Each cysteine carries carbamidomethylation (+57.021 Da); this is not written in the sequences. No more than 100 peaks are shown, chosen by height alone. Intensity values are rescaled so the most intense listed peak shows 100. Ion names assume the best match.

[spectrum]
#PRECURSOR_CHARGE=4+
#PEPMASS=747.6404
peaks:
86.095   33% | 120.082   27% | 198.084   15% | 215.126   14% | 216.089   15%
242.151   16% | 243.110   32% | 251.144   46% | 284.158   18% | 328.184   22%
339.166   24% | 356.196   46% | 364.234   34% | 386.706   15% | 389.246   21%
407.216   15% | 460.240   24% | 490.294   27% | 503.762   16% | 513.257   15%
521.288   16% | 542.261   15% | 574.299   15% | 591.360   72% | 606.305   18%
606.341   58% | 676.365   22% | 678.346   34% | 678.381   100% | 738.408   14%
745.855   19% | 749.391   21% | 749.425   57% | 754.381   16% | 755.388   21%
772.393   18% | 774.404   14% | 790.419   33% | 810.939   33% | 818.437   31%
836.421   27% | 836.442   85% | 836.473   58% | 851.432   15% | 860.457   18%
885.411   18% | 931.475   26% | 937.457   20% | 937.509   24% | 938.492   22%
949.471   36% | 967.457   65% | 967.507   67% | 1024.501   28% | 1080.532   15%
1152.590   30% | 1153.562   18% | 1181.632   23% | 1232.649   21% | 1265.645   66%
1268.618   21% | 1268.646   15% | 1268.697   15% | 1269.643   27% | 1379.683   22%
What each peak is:
389.25: y3
490.29: y4
678.38: y6
749.43: y7
836.44: y8
967.51: y9
1181.63: y11
1268.65: y12
251.14: b2
364.23: b3
606.34: b5
790.42: b7
1024.50: b9
1152.59: b10
1265.65: b11
1379.68: b12
754.38: b13^2
810.94: b14^2
860.46: b15^2
818.44: y8-H2O
949.47: y9-H2O
772.39: b7-H2O
386.71: b7-H2O^2
460.24: b8-H2O^2
503.76: b9-H2O^2
242.15: int(IQ)
243.11: int(QN)
86.10: imm. L/I
120.08: imm. F
Candidate peptides:
  LHIQNPSFSQINQLVSTIMSASTTTLR	0.99
Mods: none
Molecular formula: C129H215N37O42S
Error: -7.4 ppm
Share of listed intensity explained: 55%
Bonds covered: 18 of 26
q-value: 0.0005

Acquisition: organism=Homo sapiens. The sample: strain: 414C2 induced pluripotent stem cell line; material: cells. The peptides result from digestion with trypsin. Instrument: TripleTOF 5600.